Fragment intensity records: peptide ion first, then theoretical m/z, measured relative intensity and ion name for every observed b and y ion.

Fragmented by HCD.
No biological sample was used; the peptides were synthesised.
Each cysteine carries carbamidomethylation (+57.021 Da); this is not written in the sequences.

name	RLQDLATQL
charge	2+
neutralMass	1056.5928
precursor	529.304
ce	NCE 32
add_peak(132.102, 24) "y1"
add_peak(257.143, 3) "b4^2+"
add_peak(260.160, 11) "y2"
add_peak(270.192, 2) "b2"
add_peak(313.685, 6) "b5^2+"
add_peak(349.203, 3) "b6^2+"
add_peak(361.208, 5) "y3"
add_peak(398.251, 5) "b3"
add_peak(399.727, 12) "b7^2+"
add_peak(432.245, 1) "y4"
add_peak(463.756, 1) "b8^2+"
add_peak(513.278, 73) "b4"
add_peak(626.362, 67) "b5"
add_peak(697.399, 100) "b6"
add_peak(788.415, 2) "y7"
add_peak(798.447, 40) "b7"
add_peak(926.505, 19) "b8"

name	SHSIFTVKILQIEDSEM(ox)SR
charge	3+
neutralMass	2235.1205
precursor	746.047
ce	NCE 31
add_peak(175.119, 6) "y1"
add_peak(225.098, 100) "b2"
add_peak(312.130, 24) "b3"
add_peak(409.186, 2) "y3"
add_peak(425.214, 9) "b4"
add_peak(507.293, 9) "b9^2+"
add_peak(538.229, 2) "y4"
add_peak(563.835, 2) "b10^2+"
add_peak(572.283, 8) "b5"
add_peak(625.261, 17) "y5"
add_peak(627.864, 2) "b11^2+"
add_peak(673.330, 7) "b6"
add_peak(732.872, 7) "y12^2+"
add_peak(740.288, 12) "y6"
add_peak(772.399, 14) "b7"
add_peak(782.406, 3) "y13^2+"
add_peak(832.930, 6) "y14^2+"
add_peak(869.331, 33) "y7"
add_peak(900.494, 4) "b8"
add_peak(906.464, 10) "y15^2+"
add_peak(963.006, 6) "y16^2+"
add_peak(982.415, 29) "y8"
add_peak(1006.522, 19) "y17^2+"
add_peak(1013.578, 6) "b9"
add_peak(1110.473, 20) "y9"
add_peak(1223.557, 20) "y10"
add_peak(1336.641, 10) "y11"
add_peak(1464.736, 4) "y12"

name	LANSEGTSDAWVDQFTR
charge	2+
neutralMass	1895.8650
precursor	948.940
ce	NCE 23
add_peak(175.119, 18) "y1"
add_peak(276.167, 18) "y2"
add_peak(299.171, 27) "b3"
add_peak(386.203, 18) "b4"
add_peak(423.235, 27) "y3"
add_peak(515.246, 36) "b5"
add_peak(551.294, 27) "y4"
add_peak(666.321, 100) "y5"
add_peak(673.315, 9) "b7"
add_peak(765.389, 73) "y6"
add_peak(856.879, 45) "y15^2+"
add_peak(875.374, 27) "b9"
add_peak(946.411, 27) "b10"
add_peak(951.468, 73) "y7"
add_peak(1022.505, 36) "y8"
add_peak(1132.491, 18) "b11"
add_peak(1137.532, 27) "y9"
add_peak(1224.564, 55) "y10"
add_peak(1231.559, 18) "b12"
add_peak(1325.612, 18) "y11"
add_peak(1382.634, 64) "y12"
add_peak(1511.676, 9) "y13"